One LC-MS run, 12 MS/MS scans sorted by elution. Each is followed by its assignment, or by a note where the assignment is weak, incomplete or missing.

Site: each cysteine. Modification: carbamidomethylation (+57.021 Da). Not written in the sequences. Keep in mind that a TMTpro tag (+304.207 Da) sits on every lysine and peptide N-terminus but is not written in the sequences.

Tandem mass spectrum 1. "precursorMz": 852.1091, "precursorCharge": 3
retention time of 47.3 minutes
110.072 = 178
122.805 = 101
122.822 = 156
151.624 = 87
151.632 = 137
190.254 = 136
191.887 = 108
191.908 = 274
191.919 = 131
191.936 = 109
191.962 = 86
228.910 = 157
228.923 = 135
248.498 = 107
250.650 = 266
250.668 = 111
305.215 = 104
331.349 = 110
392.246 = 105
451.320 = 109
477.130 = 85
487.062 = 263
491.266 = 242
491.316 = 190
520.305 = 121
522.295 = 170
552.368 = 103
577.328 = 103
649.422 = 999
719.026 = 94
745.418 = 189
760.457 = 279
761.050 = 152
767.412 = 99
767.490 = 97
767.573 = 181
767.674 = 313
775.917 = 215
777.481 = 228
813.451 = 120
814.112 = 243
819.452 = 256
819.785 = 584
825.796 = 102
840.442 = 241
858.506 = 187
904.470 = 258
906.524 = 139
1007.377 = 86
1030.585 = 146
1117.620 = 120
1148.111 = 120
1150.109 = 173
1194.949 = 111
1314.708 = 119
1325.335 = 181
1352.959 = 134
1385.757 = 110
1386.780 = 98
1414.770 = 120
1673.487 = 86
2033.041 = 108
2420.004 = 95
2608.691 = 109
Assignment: SQGPALTASQS(ph)VHEQPTK - fairly confident, 95%
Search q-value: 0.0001
Species: Mus musculus
Peak annotations: H immonium 110.072, whole tag 305.215, b1 392.246, y1 451.320, b2 520.305, y6++ 522.295, y2 552.368, b3 577.328, y3 649.422, b5 745.418, y4-NH3 760.457, b13-H3PO4++ 775.917, y4 777.481, parent-H3PO4+++ 819.452, parent-H3PO4+++ 13C 819.785, b14-H3PO4++ 840.442, b6 858.506, b15-H3PO4++ 904.470, y5 906.524, b8 1030.585, b9 1117.620, b11-H3PO4 1314.708

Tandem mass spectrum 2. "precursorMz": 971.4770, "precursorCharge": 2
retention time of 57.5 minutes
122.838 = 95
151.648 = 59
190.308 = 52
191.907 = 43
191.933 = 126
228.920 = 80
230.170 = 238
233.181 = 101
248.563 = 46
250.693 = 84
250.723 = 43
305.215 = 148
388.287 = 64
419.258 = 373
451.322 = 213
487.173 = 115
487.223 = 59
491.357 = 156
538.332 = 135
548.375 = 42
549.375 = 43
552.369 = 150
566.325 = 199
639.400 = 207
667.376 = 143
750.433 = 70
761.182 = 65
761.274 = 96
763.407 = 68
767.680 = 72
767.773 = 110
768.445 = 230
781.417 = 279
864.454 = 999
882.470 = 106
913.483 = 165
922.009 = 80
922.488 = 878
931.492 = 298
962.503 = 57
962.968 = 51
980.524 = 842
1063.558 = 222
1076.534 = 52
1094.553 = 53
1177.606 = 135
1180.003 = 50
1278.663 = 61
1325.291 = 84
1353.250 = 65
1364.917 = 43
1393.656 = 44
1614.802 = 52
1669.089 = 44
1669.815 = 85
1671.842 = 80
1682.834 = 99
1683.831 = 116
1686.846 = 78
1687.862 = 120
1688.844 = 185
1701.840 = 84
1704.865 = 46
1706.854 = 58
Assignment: NFTNT(ph)PDESTK - confident, 99%
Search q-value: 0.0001
Species: Mus musculus
Peak annotations: whole tag 305.215, b1 419.258, y1 451.322, a2 538.332, y2 552.369, b2 566.325, y3 639.400, b3 667.376, y4-H2O 750.433, b4-H2O 763.407, y4 768.445, b4 781.417, b5-H3PO4 864.454, parent-H3PO4++ 922.488, y6-H2O 962.503, parent-NH3++ 962.968, y6 980.524, y7-H3PO4 1063.558, b7-H3PO4 1076.534, y8-H3PO4 1177.606, y9-H3PO4 1278.663, b10-H3PO4 1393.656

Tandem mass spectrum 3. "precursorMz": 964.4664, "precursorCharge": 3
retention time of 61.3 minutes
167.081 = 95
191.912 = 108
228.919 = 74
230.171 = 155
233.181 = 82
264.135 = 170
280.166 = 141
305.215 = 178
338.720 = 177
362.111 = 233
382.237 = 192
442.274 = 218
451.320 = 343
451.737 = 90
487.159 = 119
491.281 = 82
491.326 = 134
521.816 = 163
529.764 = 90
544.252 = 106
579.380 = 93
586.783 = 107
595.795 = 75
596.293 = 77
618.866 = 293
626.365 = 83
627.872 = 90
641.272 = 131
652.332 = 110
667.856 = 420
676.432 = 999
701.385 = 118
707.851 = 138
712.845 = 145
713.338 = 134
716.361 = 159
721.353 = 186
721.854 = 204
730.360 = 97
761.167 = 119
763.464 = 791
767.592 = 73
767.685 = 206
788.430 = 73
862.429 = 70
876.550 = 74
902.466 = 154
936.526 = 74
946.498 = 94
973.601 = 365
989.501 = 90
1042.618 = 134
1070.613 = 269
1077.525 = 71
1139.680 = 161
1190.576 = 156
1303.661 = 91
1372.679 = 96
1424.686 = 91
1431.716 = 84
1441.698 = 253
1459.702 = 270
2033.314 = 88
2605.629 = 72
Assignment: HSTASNSSNLSS(ph)PPS(ph)PISPQK - leaning, 80% / HSTASNSSNLS(ph)SPPS(ph)PISPQK - doubtful, 20%
Species: Mus musculus
Peak annotations (top candidate): whole tag 305.215, y3++ 338.720, int. S(ph)PP 362.111, y4++ 382.237, b1 442.274, y1 451.320, b6++ 451.737, y7-H3PO4++ 521.816, b8-H2O++ 529.764, y2 579.380, b9-H2O++ 586.783, b9++ 595.795, b9++ 13C 596.293, y9-H3PO4++ 618.866, b10++ 652.332, y9++ 667.856, y3 676.432, b4 701.385, b12-H3PO4++ 730.360, y4 763.464, b5 788.430, y5 876.550, b6 902.466, y6 973.601, b7 989.501, y7-H3PO4 1042.618, y8-H3PO4 1139.680, b9 1190.576, b10 1303.661, b11-H2O 1372.679, b12-H3PO4 1459.702

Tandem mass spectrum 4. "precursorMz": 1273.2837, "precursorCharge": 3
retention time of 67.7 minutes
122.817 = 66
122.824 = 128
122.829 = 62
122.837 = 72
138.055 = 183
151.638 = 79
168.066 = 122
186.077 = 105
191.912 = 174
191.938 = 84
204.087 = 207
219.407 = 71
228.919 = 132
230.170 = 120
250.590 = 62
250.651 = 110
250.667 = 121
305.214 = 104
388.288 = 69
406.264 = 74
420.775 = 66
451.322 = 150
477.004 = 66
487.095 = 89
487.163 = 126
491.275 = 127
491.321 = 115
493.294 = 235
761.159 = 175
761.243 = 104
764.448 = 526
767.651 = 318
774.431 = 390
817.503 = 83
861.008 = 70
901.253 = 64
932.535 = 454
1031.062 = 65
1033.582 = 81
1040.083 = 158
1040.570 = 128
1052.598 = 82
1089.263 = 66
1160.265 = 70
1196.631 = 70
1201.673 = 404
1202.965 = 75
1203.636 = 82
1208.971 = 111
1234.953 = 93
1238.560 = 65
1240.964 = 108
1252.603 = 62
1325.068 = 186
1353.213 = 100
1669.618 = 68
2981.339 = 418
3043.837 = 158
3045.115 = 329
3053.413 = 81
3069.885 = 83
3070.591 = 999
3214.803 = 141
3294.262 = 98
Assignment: TSPTT(ph)PEAS(ph)TTNSPCTSKPATPAPSEK - doubtful, 35% / TSPTT(ph)PEASTTNS(ph)PCTSKPATPAPSEK - doubtful, 25% / TSPT(ph)TPEAS(ph)TTNSPCTSKPATPAPSEK - doubtful, 10% / TSPT(ph)TPEASTTNS(ph)PCTSKPATPAPSEK - doubtful, 5%
Peak annotations (top candidate): whole tag 305.214, b1 406.264, y1 451.322, b2 493.294, y4 764.448, b5-H3PO4 774.431, y10++ 817.503, y11++ 861.008, y6 932.535, y14-H2O++ 1031.062, y7 1033.582, y14++ 1040.083, y9 1201.673, b9-H3PO4 1238.560

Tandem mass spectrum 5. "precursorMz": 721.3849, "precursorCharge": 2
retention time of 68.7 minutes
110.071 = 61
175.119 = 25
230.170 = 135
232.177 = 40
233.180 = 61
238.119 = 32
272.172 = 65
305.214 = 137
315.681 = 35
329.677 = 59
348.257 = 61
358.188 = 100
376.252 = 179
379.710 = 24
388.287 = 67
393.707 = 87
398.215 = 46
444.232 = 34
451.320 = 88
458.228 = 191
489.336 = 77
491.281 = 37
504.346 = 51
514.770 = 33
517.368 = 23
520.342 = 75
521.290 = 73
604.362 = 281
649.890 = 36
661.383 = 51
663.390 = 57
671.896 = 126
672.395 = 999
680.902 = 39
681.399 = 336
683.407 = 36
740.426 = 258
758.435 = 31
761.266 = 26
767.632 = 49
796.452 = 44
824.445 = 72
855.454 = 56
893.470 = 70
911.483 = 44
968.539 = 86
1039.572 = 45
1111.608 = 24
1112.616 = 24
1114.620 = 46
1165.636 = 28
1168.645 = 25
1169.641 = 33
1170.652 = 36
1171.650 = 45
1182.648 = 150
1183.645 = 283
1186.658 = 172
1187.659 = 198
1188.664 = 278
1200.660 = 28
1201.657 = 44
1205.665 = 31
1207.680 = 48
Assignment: ALDGYS(ph)K - confident, 99%
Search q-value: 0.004
Peak annotations: whole tag 305.214, a1 348.257, b1 376.252, y1 451.320, b2 489.336, y2-H3PO4 520.342, b3 604.362, b4 661.383, parent-H3PO4++ 672.395, y3-H3PO4 683.407, y4-H3PO4 740.426, a5 796.452, b5 824.445, y5-H3PO4 855.454, b6-H3PO4 893.470, y6-H3PO4 968.539

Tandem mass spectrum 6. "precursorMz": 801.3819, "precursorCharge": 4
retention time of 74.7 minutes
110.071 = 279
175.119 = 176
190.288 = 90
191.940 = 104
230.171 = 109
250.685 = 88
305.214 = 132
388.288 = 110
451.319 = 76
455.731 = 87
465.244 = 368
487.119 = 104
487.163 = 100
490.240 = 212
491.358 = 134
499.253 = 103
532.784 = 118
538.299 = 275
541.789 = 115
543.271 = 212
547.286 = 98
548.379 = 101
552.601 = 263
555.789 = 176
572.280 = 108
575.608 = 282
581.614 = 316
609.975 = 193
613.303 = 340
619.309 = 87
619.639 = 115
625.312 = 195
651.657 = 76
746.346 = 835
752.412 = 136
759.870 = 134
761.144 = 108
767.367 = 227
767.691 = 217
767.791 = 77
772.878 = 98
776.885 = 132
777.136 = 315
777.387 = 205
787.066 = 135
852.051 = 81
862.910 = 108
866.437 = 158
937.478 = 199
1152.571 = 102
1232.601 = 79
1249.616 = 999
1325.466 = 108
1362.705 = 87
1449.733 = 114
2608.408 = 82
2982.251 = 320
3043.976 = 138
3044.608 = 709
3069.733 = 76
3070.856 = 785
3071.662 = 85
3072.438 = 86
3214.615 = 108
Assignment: CPS(ph)DPY(ph)KHSLPSQAVNDSYLR - confident, 98%
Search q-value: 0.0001
Species: Mus musculus
Peak annotations: H immonium 110.071, y1 175.119, whole tag 305.214, b1 465.244, y4 538.299, y18++++ 619.309, y11++ 625.312, b4-H3PO4 746.346, b7-H3PO4++ 759.870, y6 767.367, parent-H3PO4++++ 776.885, parent-H3PO4++++ 13C 777.136, parent-H3PO4++++ 13C2 777.387, y17+++ 787.066, y7 866.437, y8 937.478, y10 1152.571, y11-NH3 1232.601, y11 1249.616, y12 1362.705, y13 1449.733

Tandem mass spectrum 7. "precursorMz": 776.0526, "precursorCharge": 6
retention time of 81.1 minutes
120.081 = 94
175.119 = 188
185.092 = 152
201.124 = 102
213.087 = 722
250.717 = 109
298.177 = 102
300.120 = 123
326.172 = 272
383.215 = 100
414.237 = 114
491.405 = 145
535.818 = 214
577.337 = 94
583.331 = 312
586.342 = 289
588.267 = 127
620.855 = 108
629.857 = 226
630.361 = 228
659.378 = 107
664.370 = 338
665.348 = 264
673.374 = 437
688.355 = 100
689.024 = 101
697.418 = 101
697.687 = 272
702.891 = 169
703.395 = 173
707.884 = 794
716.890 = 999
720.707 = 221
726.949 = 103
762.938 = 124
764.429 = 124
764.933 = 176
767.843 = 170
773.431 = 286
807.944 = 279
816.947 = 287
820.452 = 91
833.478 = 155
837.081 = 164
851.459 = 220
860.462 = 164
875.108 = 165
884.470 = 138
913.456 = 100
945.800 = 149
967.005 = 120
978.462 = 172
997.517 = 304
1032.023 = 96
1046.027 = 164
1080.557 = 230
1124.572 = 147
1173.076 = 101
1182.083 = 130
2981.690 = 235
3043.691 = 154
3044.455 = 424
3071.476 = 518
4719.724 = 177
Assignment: RPPSQSLTSSSLSSPDIFDSPS(ph)PEEDKEEHISLAHR - fairly confident, 85%
Species: Mus musculus
Peak annotations: F immonium 120.081, y1 175.119, int. PS 185.092, int. SL 201.124, int. PD 213.087, int. SPD 300.120, int. PDI 326.172, y3 383.215, b7++ 535.818, b8-H2O++ 577.337, y5 583.331, b8++ 586.342, int. PDIFD 588.267, b9-H2O++ 620.855, b9++ 629.857, b9++ 13C 630.361, b10-H2O++ 664.370, y14+++ 665.348, b10++ 673.374, b11-H2O++ 707.884, b11++ 716.890, b12-H2O++ 764.429, b12-H2O++ 13C 764.933, b12++ 773.431, b13-H2O++ 807.944, b13++ 816.947, y7 833.478, b14-H2O++ 851.459, b14++ 860.462, y12++ 884.470, y14++ 997.517, y15-H3PO4++ 1032.023, y16-H3PO4++ 1080.557

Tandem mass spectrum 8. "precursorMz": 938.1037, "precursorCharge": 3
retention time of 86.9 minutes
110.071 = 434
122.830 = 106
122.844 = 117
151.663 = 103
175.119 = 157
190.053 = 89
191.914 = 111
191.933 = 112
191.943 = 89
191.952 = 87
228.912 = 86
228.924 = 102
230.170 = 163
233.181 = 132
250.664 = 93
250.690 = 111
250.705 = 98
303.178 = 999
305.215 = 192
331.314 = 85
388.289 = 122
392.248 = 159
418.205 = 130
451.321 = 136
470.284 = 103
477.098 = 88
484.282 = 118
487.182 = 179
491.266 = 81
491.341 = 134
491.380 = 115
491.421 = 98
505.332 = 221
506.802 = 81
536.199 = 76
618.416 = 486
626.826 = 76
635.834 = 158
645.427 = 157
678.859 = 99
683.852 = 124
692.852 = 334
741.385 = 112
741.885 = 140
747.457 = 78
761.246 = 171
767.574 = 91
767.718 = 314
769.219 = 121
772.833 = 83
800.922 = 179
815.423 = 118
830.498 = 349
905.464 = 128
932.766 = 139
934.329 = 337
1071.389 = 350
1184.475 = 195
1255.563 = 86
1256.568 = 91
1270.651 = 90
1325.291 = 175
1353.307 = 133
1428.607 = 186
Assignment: SLLPDHTSDNPFLHTY(ph)GDDQR - confident, 99%
Species: Mus musculus
Peak annotations: H immonium 110.071, y1 175.119, y2 303.178, whole tag 305.215, b1 392.248, y3 418.205, b6++ 484.282, b2 505.332, y8++ 536.199, b3 618.416, b9-H2O++ 626.826, b9++ 635.834, b10-H2O++ 683.852, b10++ 692.852, b11++ 741.385, b11++ 13C 741.885, b5 830.498, y7 934.329, y8 1071.389, y9 1184.475, b19++ 1255.563, b9 1270.651, y11 1428.607

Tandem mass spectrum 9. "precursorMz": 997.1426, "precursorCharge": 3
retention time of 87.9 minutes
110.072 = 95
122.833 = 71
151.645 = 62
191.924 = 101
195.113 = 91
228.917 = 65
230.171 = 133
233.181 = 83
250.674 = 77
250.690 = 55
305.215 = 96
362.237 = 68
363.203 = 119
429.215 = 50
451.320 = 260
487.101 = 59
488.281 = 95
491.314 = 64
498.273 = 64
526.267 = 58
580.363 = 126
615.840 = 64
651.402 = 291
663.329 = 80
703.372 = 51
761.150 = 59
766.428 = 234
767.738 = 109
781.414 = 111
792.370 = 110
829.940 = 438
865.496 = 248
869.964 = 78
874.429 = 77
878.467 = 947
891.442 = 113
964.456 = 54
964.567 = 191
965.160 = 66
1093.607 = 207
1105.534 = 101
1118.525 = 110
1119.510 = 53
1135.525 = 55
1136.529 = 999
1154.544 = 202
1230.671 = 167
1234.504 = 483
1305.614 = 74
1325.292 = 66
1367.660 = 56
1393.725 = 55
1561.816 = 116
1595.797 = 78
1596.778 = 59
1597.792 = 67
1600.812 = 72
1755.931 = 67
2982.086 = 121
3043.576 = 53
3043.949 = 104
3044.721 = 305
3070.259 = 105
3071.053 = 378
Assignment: GGS(ph)TGGGGGFDPPPAYHEVVDAEK - fairly confident, 85% / GGST(ph)GGGGGFDPPPAYHEVVDAEK - doubtful, 10%
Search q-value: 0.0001
Species: Mus musculus
Peak annotations (top candidate): H immonium 110.072, int. PP 195.113, whole tag 305.215, b1 362.237, int. PPPA 363.203, int. PPAY 429.215, y1 451.320, b3-H3PO4 488.281, int. PPPAY 526.267, y2 580.363, y8++ 615.840, y3 651.402, int. PPPAYH 663.329, b6-H3PO4 703.372, y4 766.428, y11++ 781.414, y12++ 829.940, y5 865.496, y13-NH3++ 869.964, b9-H3PO4 874.429, y13++ 878.467, b18-H3PO4++ 964.456, y6 964.567, y7 1093.607, b11-H3PO4 1136.529, y8 1230.671, b11 1234.504, y23-H2O++ 1305.614, y9 1393.725, y11 1561.816, y13 1755.931

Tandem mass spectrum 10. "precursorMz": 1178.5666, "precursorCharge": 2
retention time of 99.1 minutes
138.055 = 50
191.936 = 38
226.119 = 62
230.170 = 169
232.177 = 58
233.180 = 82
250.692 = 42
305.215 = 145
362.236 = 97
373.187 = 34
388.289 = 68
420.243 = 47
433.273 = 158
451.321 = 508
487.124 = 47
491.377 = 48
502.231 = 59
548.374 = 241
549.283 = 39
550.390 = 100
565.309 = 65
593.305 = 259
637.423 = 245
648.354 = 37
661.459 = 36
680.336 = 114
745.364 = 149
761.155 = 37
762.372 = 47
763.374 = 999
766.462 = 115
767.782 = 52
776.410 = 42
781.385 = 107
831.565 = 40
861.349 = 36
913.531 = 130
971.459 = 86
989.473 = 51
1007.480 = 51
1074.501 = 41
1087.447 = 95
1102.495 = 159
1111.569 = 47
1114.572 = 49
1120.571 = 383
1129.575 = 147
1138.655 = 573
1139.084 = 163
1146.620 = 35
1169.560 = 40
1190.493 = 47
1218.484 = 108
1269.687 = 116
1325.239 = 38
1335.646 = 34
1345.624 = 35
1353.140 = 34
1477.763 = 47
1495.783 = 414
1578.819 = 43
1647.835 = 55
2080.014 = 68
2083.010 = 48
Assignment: GACST(ph)PEMPQFESVK - confident, 99%
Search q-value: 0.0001
Species: Mus musculus
Peak annotations: int. PQ 226.119, whole tag 305.215, b1 362.236, int. PQF 373.187, b2 433.273, y1 451.321, int. PQFE 502.231, y2 550.390, a3 565.309, b3 593.305, y3 637.423, b4 680.336, b5-H3PO4 763.374, y4 766.462, b5 861.349, y5 913.531, b7-H3PO4 989.473, b7 1087.447, parent-H3PO4++ 1129.575, y7 1138.655, parent-H2O++ 1169.560, a8 1190.493, b8 1218.484, y8 1269.687, b10-H3PO4 1345.624, y10-H2O 1477.763, y10 1495.783, y11-H3PO4 1578.819

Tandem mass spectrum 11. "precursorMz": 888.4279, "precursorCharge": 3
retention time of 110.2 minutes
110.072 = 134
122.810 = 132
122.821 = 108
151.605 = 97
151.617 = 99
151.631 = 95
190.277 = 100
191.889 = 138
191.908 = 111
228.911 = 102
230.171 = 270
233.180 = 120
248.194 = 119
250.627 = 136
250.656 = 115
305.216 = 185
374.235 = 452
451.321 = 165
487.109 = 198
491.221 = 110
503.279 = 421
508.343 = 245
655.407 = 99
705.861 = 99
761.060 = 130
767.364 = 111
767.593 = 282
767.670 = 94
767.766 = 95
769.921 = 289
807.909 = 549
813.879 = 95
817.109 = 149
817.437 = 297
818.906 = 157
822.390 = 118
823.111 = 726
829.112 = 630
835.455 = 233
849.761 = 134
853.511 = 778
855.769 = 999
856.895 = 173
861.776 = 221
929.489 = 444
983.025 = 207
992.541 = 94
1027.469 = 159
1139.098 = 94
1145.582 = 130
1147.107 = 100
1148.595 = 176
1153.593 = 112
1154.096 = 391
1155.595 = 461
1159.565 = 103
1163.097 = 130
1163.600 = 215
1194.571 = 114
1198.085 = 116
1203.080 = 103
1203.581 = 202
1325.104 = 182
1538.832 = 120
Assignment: S(ph)EPSLEPESFRS(ph)PTFGK - confident, 98%
Species: Mus musculus
Peak annotations: whole tag 305.216, y1 451.321, b2-H3PO4 503.279, y2 508.343, y3 655.407, y9++ 705.861, y11-H3PO4++ 769.921, b11-NH3++ 813.879, y11++ 818.906, b11++ 822.390, y5 853.511, parent-H3PO4+++ 855.769, b12-H3PO4++ 856.895, b6-H3PO4 929.489, y15-H3PO4++ 983.025, b6 1027.469, b8-H3PO4 1155.595, y11-H3PO4 1538.832

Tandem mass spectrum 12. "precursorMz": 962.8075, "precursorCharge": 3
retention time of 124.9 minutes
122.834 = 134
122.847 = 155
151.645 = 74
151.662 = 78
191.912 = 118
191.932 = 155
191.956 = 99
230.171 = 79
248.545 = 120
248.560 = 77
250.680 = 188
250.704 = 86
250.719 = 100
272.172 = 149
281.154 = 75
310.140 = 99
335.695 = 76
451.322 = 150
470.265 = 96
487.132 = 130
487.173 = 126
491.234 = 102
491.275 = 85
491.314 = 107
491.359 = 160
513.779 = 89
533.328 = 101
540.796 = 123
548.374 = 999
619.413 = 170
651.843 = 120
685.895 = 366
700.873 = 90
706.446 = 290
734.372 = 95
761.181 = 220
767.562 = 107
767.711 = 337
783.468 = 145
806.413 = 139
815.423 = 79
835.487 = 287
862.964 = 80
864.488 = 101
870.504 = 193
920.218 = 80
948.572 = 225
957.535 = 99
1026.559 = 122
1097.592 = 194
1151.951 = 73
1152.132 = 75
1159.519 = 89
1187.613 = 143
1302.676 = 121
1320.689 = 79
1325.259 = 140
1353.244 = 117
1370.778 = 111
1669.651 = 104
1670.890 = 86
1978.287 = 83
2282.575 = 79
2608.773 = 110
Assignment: LDHLSSS(ph)APGS(ph)PPDLLESAPK - leaning, 65% / LDHLSS(ph)SAPGS(ph)PPDLLESAPK - doubtful, 30%
Species: Mus musculus
Peak annotations (top candidate): int. PPD 310.140, b3++ 335.695, y1 451.322, b6-H2O++ 470.265, b7-H3PO4++ 513.779, b2 533.328, y2 548.374, y3 619.413, y10++ 685.895, y4 706.446, b4 783.468, y5 835.487, b5 870.504, y6 948.572, b6 957.535, b7-H3PO4 1026.559, b8-H3PO4 1097.592, y10 1370.778

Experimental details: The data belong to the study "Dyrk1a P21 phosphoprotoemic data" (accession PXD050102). Derived from Mus musculus. The sample: material: whole brain; time: postnatal day 21; extract: phosphopeptide immunoaffinity enrichment. Protein cleavage by trypsin. Spectra from Orbitrap Fusion, fragmentation method HCD.